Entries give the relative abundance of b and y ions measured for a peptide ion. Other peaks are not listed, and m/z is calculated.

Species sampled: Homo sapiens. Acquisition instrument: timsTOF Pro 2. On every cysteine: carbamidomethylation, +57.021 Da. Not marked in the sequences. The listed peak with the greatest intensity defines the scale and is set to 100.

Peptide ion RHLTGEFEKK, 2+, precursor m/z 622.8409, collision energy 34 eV
407.251 | 40 [b3]; 694.363 | 56 [b6];
838.430 | 41 [y7]; 841.432 | 16 [b7];
951.515 | 35 [y8]; 970.474 | 100 [b8];
1088.573 | 17 [y9]; 1098.569 | 32 [b9]

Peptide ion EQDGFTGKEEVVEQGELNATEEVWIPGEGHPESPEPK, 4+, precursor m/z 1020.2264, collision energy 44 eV
432.198 | 11 [b8 2+]; 470.261 | 41 [y4];
489.238 | 100 [y9 2+]; 561.241 | 34 [b10 2+];
577.225 | 45 [b5]; 610.775 | 59 [b11 2+];
630.796 | 74 [y12 2+]; 660.309 | 28 [b12 2+];
678.273 | 46 [b6]; 687.338 | 45 [y13 2+];
724.831 | 16 [b13 2+]; 780.378 | 73 [y14 2+];
783.388 | 44 [y7]; 829.912 | 51 [y15 2+];
881.892 | 26 [b16 2+]; 894.434 | 22 [y16 2+];
920.447 | 47 [y8]; 958.955 | 12 [y17 2+];
1009.479 | 40 [y18 2+]; 1030.974 | 19 [b19 2+];
1044.997 | 50 [y19 2+]; 1102.019 | 32 [y20 2+];
1146.019 | 38 [b21 2+]; 1158.561 | 31 [y21 2+];
1220.543 | 28 [b11]; 1251.593 | 50 [y23 2+];
1260.585 | 72 [y12]; 1315.622 | 47 [y24 2+];
1319.611 | 10 [b12]; 1373.670 | 24 [y13];
1380.143 | 51 [y25 2+]; 1448.654 | 24 [b13];
1559.749 | 19 [y14]; 1576.713 | 10 [b14]

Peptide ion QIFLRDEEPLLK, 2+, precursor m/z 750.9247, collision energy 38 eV
260.197 | 25 [y2]; 373.281 | 25 [y3];
470.334 | 74 [y4]; 599.376 | 29 [y5];
728.419 | 48 [y6]; 773.430 | 100 [b6];
999.547 | 14 [y8]; 1031.516 | 51 [b8];
1241.652 | 10 [b10]; 1259.699 | 12 [y10];
1354.737 | 42 [b11]

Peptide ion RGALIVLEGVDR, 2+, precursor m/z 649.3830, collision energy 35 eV
290.146 | 15 [y2]; 398.251 | 15 [b4];
446.236 | 74 [y4]; 511.335 | 15 [b5];
575.278 | 15 [y5]; 610.404 | 62 [b6];
688.362 | 98 [y6]; 723.488 | 15 [b7];
787.431 | 17 [y7]; 852.530 | 15 [b8];
900.515 | 47 [y8]; 909.552 | 68 [b9];
1008.620 | 71 [b10]; 1084.636 | 85 [y10];
1123.647 | 97 [b11]; 1141.658 | 100 [y11]

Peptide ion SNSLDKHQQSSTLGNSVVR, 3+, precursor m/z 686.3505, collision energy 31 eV
563.268 | 49 [b10 2+]; 631.352 | 41 [y6];
713.850 | 100 [b13 2+]; 744.436 | 12 [y7];
770.913 | 33 [y14 2+]; 782.379 | 77 [b7];
828.427 | 56 [y15 2+]; 845.484 | 23 [y8];
884.969 | 56 [y16 2+]; 928.485 | 41 [y17 2+];
932.516 | 45 [y9]; 1019.548 | 19 [y10];
1275.665 | 49 [y12]

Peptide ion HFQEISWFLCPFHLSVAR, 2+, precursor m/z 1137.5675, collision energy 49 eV
345.224 | 100 [y3]; 432.257 | 64 [y4];
542.236 | 40 [b4]; 545.341 | 35 [y5];
655.320 | 19 [b5]; 742.352 | 29 [b6];
926.521 | 50 [y8]; 1075.500 | 43 [b8];
1086.551 | 35 [y9]; 1188.584 | 14 [b9];
1199.635 | 14 [y10]; 1346.704 | 14 [y11];
1348.614 | 68 [b10]

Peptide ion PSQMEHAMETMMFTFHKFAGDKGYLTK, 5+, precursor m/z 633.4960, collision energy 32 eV
248.160 | 18 [y2]; 313.151 | 93 [b3];
355.650 | 85 [b6 2+]; 361.245 | 72 [y3];
391.169 | 100 [b7 2+]; 550.293 | 48 [y10 2+];
571.734 | 90 [b10 2+]; 573.234 | 36 [b5];
581.329 | 63 [y5]; 614.340 | 37 [y11 2+];
637.254 | 18 [b11 2+]; 682.870 | 42 [y12 2+];
709.424 | 49 [y6]; 710.293 | 58 [b6];
756.404 | 70 [y13 2+]; 880.462 | 96 [y15 2+];
912.370 | 15 [b8]; 952.510 | 57 [y9];
1041.413 | 33 [b9]; 1099.578 | 33 [y10]

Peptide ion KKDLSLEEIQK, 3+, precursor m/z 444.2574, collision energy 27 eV
275.171 | 57 [y2]; 372.224 | 50 [b3];
388.255 | 38 [y3]; 472.258 | 75 [b8 2+];
485.308 | 9 [b4]; 517.298 | 83 [y4];
572.340 | 69 [b5]; 646.341 | 100 [y5];
685.424 | 90 [b6]; 759.425 | 13 [y6];
846.457 | 25 [y7]; 943.509 | 40 [b8]

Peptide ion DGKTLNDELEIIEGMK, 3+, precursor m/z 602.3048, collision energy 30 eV
278.153 | 36 [y2]; 301.151 | 32 [b3];
335.175 | 100 [y3]; 372.680 | 33 [b7 2+];
402.198 | 26 [b4]; 437.201 | 39 [b8 2+];
464.217 | 6 [y4]; 466.760 | 16 [y8 2+];
515.282 | 31 [b5]; 577.301 | 60 [y5];
629.325 | 13 [b6]; 690.385 | 35 [y6];
702.358 | 7 [y12 2+]; 744.352 | 27 [b7];
819.428 | 31 [y7]; 873.395 | 33 [b8];
932.512 | 35 [y8]; 986.479 | 15 [b9];
1061.555 | 36 [y9]; 1115.521 | 50 [b10];
1176.582 | 13 [y10]